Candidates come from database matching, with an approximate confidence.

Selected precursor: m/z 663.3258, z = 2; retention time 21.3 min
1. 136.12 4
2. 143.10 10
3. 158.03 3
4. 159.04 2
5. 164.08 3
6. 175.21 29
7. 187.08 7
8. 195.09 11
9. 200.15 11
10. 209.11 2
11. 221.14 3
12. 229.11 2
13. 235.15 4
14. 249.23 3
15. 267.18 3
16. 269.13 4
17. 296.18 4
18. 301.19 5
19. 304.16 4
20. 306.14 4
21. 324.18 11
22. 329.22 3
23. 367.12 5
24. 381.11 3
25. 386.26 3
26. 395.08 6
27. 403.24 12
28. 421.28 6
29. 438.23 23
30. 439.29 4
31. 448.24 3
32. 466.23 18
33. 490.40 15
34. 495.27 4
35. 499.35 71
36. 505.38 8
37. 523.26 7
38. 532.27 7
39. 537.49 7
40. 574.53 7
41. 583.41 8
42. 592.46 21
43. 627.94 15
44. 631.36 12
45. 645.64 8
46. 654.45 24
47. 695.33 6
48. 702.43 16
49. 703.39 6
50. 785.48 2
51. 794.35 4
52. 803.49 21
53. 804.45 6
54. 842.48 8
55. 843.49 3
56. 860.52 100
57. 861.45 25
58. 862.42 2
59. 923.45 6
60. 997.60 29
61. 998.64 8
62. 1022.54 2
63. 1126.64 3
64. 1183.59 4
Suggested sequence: AAGEHGTAVEVER
Estimated confidence: 99%
Formula: C54H88N18O21
Calculated monoisotopic mass: 1324.6371 Da
Precursor mass error: -0.1 ppm
Explained intensity: 83%
Bond coverage: 12 of 12
Source protein: N-carbamoyl-L-amino acid hydrolase (MSMEG_1180, A0QRN4)
Protein positions: 307-319
Protein's organism: Mycolicibacterium smegmatis
Precursor neutral mass: 1324.637 Da
Fragment annotation: b2 = 143.10, y1-NH3 = 158.03, y1 = 175.21, b3 = 200.15, a4 = 301.19, y2 = 304.16, b4 = 329.22, y3-NH3 = 386.26, y3 = 403.24, a5 = 438.23, b5-H2O = 448.24, b5 = 466.23, y9-H2O^2 = 490.40, a6 = 495.27, y9^2 = 499.35, b6-H2O = 505.38, b6 = 523.26, y4 = 532.27, y11-H2O^2 = 583.41, y11^2 = 592.46, y12^2 = 627.94, y5 = 631.36, precursor-H2O^2 = 654.45, b8 = 695.33, y6 = 702.43, y6+i = 703.39, y7-H2O = 785.48, b9 = 794.35, y7 = 803.49, y7+i = 804.45, y8-H2O = 842.48, y8 = 860.52, y8+i = 861.45, b10 = 923.45, y9 = 997.60, y9+i = 998.64, b11 = 1022.54, y10 = 1126.64, y11 = 1183.59

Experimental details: Organism(s): Mycolicibacterium smegmatis. Sample details: material: whole cells; medium: Middlebrook 7H9; time: mid-exponential phase (OD600 0.8); genotype: wild type. Enzyme used for proteolysis: trypsin. MS/MS acquired on Orbitrap Fusion. Expect fragment mass errors of up to 0.5 m/z.